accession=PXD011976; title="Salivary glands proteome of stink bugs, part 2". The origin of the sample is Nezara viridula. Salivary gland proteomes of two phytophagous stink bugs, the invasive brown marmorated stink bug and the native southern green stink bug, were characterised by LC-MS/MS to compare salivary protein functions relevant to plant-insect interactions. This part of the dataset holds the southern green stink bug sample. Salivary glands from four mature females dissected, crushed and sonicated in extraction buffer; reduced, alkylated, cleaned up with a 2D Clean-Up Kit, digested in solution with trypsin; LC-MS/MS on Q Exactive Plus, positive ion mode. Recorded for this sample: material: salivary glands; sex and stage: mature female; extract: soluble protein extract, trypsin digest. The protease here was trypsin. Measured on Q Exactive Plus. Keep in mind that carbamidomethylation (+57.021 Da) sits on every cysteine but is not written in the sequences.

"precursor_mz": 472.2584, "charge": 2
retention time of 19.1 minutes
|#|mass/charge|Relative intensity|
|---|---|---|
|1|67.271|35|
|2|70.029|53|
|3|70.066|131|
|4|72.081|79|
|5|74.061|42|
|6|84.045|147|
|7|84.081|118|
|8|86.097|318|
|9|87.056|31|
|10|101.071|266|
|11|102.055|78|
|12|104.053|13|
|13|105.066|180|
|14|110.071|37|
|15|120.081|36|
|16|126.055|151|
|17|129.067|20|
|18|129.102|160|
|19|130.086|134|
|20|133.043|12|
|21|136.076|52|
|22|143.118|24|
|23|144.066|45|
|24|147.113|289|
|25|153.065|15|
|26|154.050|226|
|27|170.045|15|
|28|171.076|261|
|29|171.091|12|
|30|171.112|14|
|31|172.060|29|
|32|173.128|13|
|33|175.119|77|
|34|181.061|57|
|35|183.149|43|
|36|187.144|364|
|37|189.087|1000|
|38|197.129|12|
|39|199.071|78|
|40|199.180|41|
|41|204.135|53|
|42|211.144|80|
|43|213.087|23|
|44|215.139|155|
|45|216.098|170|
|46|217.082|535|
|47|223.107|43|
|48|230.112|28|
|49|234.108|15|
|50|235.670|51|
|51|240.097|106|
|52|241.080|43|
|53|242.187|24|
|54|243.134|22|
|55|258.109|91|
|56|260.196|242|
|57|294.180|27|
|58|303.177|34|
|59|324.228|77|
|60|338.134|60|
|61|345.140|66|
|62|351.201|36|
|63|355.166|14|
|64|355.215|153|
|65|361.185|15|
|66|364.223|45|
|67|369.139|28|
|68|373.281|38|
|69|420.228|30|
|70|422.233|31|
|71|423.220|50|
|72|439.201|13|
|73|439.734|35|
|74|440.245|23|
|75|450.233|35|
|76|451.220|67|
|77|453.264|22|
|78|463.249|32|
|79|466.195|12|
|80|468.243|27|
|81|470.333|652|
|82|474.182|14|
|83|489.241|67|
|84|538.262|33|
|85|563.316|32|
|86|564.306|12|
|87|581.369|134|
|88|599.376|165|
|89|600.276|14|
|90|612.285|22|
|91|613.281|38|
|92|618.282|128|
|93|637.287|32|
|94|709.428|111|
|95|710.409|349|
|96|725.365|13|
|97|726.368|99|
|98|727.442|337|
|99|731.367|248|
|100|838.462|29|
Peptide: SEQEPLLK
Match confidence: confident, 99%
Not ruled out: -
Modified residues: none | Monoisotopic mass: 942.5022 Da | Mass error: +0.0 ppm | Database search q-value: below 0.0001 | Protein: Uncharacterized protein (NEZAVI_LOCUS529, A0A9P0E614) | Order not fixed by the main ion series: S1-E2
Fragment assignments: P immonium at 70.066 | E-H2O immonium at 84.045 | K-NH3 immonium at 84.081 | L/I immonium at 86.097 | Q immonium at 101.071 | E immonium at 102.055 | y1-H2O at 129.102 | y1-NH3 at 130.086 | y1 at 147.113 | internal PL-CO at 183.149 | a2 at 189.087 | b2-H2O at 199.071 | internal PL at 211.144 | b2 at 217.082 | internal EQ-CO at 230.112 | y4++ at 235.670 | internal EQ-H2O at 240.097 | y2-H2O at 242.187 | internal EQ at 258.109 | y2 at 260.196 | internal PLL at 324.228 | b3 at 345.140 | y6-H2O++ at 355.215 | y6++ at 364.223 | y3 at 373.281 | y7-NH3++ at 420.228 | parent-H2O++ at 463.249 | internal QEPL at 468.243 | y4 at 470.333 | b4 at 474.182 | y5-H2O at 581.369 | y5 at 599.376 | y6-H2O at 709.428 | y6-NH3 at 710.409 | y7-H2O at 838.462